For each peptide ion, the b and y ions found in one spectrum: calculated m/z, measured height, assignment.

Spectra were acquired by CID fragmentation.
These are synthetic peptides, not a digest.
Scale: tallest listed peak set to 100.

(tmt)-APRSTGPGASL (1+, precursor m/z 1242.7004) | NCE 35
444.245,"2" <y5>
501.267,"2" <y6>
554.361,"32" <b3>
602.314,"3" <y7>
641.393,"7" <b4>
689.346,"9" <y8>
742.441,"18" <b5>
799.462,"27" <b6>
845.448,"4" <y9>
896.515,"7" <b7>
942.500,"100" <y10>
953.537,"15" <b8>
1024.574,"23" <b9>
1111.606,"65" <b10>

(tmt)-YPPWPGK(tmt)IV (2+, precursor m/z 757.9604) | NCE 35
371.755,"2" <y5 2+>
393.234,"30" <b1>
464.795,"3" <y6 2+>
490.286,"3" <b2>
513.321,"2" <y7 2+>
561.847,"100" <y8 2+>
587.339,"5" <b3>
588.428,"1" <y3>
642.879,"7" <b7 2+>
645.450,"3" <y4>
699.421,"13" <b8 2+>
742.502,"33" <y5>
773.418,"7" <b4>
928.582,"7" <y6>
1025.635,"8" <y7>
1122.687,"65" <y8>

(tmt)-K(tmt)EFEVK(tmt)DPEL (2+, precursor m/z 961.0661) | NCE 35
587.428,"1" <b1>
716.471,"2" <b2>
724.958,"4" <b6 2+>
782.471,"100" <b7 2+>
830.482,"2" <y5>
895.519,"5" <b9 2+>
929.551,"1" <y6>
992.582,"2" <b4>
1091.650,"1" <b5>
1334.704,"1" <y9>

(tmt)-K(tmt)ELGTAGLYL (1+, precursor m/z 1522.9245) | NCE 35
587.428,"21" <b1>
716.471,"31" <b2>
829.555,"28" <b3>
886.576,"19" <b4>
987.624,"27" <b5>
1058.661,"42" <b6>
1115.682,"50" <b7>
1228.767,"100" <b8>
1391.830,"98" <b9>

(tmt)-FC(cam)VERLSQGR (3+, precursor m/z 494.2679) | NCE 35
175.119,"9" <y1>
232.140,"8" <y2>
280.661,"2" <y5 2+>
358.712,"79" <y6 2+>
360.199,"13" <y3>
377.239,"13" <b1>
423.233,"4" <y7 2+>
447.231,"79" <y4>
461.244,"42" <b5 2+>
472.767,"11" <y8 2+>
517.786,"8" <b6 2+>
537.269,"43" <b2>
552.783,"23" <y9 2+>
560.315,"70" <y5>
561.302,"43" <b7 2+>
625.332,"49" <b8 2+>
636.338,"42" <b3>
653.842,"100" <b9 2+>
716.416,"4" <y6>
765.380,"36" <b4>

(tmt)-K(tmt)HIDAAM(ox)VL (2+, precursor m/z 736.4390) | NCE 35
476.803,"59" <b4 2+>
512.321,"13" <b5 2+>
547.840,"31" <b6 2+>
587.428,"5" <b1>
621.357,"100" <b7 2+>
670.892,"90" <b8 2+>
837.571,"5" <b3>
885.450,"3" <y8>
952.598,"10" <b4>
1094.672,"5" <b6>

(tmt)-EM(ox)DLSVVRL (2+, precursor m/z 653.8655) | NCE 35
288.203,"2" <y2>
343.732,"3" <y6 2+>
359.213,"7" <b1>
387.271,"2" <y3>
474.763,"2" <y8 2+>
486.340,"2" <y4>
506.248,"3" <b2>
573.372,"12" <y5>
588.318,"30" <b8 2+>
686.456,"100" <y6>
734.359,"3" <b4>
801.483,"4" <y7>
821.391,"4" <b5>
920.460,"9" <b6>
948.518,"5" <y8>
1019.528,"5" <b7>

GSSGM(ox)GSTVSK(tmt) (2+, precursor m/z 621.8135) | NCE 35
376.276,"23" <y1>
436.150,"5" <b5>
463.308,"100" <y2>
477.760,"4" <y7 2+>
493.171,"1" <b6>
506.271,"13" <y8 2+>
549.787,"11" <y9 2+>
562.376,"36" <y3>
580.203,"5" <b7>
593.303,"3" <y10 2+>
663.424,"33" <y4>
681.251,"3" <b8>
750.456,"8" <y5>
780.319,"15" <b9>
807.477,"19" <y6>
867.351,"5" <b10>
954.513,"2" <y7>

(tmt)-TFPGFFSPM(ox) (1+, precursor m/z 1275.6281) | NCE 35
478.286,"9" <b2>
632.361,"4" <b4>
779.429,"19" <b5>
798.349,"20" <y7>
926.497,"43" <b6>
945.417,"11" <y8>
1013.529,"100" <b7>
1110.582,"7" <b8>